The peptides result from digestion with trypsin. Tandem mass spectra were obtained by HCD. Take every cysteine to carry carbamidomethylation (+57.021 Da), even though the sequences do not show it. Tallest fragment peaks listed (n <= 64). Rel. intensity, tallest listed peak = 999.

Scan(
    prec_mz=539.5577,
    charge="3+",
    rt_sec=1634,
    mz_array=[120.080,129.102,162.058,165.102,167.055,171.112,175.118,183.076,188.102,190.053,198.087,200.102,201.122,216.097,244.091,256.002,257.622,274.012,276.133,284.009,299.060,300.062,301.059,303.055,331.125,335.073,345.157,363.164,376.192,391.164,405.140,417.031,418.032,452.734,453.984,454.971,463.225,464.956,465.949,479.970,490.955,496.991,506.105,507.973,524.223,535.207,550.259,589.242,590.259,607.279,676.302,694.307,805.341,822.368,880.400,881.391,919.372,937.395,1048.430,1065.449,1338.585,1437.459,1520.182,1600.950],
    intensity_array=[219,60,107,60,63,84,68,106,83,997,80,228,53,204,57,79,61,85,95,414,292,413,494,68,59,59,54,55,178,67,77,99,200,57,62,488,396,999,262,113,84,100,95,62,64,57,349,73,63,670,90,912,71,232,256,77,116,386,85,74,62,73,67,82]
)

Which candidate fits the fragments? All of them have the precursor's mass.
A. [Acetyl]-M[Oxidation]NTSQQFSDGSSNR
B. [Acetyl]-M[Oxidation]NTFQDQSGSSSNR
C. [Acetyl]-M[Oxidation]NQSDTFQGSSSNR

[Acetyl]-M[Oxidation]NTFQDQSGSSSNR, candidate B.

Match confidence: very strong, 99%
Annotated peaks: 175.12 (y(1)); 376.19 (y(3)); 463.23 (y(4)); 550.26 (y(5)); 607.28 (y(6)); 694.31 (y(7)); 822.37 (y(8)); 937.40 (y(9)); 1065.45 (y(10)); 190.05 (b(1)); 405.14 (b(3)); 590.26 (y(6)-17); 676.30 (y(7)-18); 805.34 (y(8)-17); 1048.43 (y(10)-17); 524.22 (y(10)-18(2+)); 162.06 (a(1)); 188.10 (int NT-28); 198.09 (int NT-18); 216.10 (int NT); 244.09 (int QD); 276.13 (int FQ); 331.13 (int DQS); 345.16 (int NTF-18); 363.16 (int NTF); 120.08 (immonium F)